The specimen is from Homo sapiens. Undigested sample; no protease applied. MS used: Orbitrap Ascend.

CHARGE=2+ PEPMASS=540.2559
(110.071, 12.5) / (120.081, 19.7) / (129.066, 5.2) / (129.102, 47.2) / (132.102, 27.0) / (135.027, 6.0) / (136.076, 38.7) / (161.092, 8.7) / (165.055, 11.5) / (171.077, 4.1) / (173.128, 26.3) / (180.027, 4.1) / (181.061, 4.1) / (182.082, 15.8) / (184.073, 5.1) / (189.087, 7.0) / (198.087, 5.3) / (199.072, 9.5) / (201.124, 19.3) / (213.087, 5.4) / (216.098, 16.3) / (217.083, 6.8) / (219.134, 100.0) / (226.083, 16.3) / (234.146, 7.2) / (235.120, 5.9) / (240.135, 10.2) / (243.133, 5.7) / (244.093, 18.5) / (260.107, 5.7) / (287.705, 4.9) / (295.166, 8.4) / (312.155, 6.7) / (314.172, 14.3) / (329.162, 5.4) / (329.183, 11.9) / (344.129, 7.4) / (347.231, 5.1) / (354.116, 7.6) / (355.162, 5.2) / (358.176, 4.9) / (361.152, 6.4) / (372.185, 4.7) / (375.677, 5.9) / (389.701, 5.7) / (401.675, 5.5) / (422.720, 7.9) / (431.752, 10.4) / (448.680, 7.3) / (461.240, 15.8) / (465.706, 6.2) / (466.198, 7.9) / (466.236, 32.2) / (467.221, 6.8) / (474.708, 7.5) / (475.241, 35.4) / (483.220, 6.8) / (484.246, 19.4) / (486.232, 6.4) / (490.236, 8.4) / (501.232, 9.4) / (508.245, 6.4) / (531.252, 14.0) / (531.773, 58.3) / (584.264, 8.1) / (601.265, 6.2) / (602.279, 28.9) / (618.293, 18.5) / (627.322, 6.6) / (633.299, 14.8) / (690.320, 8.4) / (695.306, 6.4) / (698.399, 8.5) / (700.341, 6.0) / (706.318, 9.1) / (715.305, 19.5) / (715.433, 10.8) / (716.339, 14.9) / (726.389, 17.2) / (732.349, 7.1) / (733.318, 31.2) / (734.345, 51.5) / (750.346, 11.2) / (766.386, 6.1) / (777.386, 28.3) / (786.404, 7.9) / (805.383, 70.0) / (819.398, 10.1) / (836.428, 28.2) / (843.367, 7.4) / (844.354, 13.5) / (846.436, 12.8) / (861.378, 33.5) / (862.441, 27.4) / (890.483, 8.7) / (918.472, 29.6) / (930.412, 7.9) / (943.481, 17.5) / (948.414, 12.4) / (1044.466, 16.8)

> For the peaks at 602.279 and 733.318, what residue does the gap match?
The gap amounts to 131.039; the matching residue is methionine (M) at residue mass 131.040.

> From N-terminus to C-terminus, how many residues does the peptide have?
The peptide is 9 residues long.

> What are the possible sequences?
NEKETMQSL
Estimated confidence: 0.99

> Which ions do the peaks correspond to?
132.102 [y(1)] | 201.124 [y(2)-H2O] | 216.098 [a(2)] | 219.134 [y(2)] | 226.083 [b(2)-H2O] | 244.093 [b(2)] | 329.183 [y(3)-H2O] | 355.162 [b(3)-NH3] | 361.152 [int(TMQ)] | 372.185 [b(3)] | 465.706 [b(8)-H2O++] | 466.198 [b(8)-NH3++] | 474.708 [b(8)++] | 483.220 [b(4)-H2O] | 490.236 [int(KETM)] | 501.232 [b(4)] | 531.252 [precursor-H2O++] | 584.264 [b(5)-H2O] | 602.279 [b(5)] | 690.320 [y(6)-H2O] | 715.305 [b(6)-H2O] | 733.318 [b(6)] | 819.398 [y(7)-NH3] | 843.367 [b(7)-H2O] | 844.354 [b(7)-NH3] | 861.378 [b(7)] | 948.414 [b(8)]

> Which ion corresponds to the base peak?
m/z 219.134 = y(2); the last 2 residues (SL), charge 1+.